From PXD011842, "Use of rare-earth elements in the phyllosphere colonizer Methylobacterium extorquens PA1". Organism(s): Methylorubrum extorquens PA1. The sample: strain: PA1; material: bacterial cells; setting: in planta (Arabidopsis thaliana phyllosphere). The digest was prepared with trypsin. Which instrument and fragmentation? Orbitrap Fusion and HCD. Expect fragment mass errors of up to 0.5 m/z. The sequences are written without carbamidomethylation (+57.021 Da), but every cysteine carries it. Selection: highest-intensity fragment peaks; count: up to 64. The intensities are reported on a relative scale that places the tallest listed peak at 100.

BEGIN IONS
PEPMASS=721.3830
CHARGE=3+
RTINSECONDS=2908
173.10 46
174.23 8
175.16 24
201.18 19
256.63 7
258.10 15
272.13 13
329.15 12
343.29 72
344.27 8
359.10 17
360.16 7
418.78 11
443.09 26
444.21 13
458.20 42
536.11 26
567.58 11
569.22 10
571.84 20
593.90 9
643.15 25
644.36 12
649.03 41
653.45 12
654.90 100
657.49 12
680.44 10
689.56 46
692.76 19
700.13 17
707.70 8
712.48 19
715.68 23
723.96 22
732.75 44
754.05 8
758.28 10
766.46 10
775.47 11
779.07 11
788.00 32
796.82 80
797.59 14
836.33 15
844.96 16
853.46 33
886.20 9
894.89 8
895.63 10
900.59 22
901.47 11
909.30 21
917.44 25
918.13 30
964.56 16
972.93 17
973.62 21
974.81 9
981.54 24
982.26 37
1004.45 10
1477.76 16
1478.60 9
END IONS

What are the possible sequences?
{"SLQEIQSAYGREDVAALRR": "firm"}

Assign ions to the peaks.
173.10 a2
175.16 y1
201.18 b2
258.10 y4 2+
329.15 b3
343.29 y6 2+
458.20 b4
569.22 y15 3+ or y5-NH3
571.84 y10 2+
653.45 y11 2+
654.90 y17 3+
692.76 y18 3+
715.68 parent-H2O 3+
732.75 y13 2+
796.82 y14 2+
853.46 y15 2+
917.44 y16 2+
981.54 y17 2+
1477.76 b13
1478.60 b13 isotope

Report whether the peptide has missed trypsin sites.
Missed cleavages: 2; C-terminal to R11 and R18.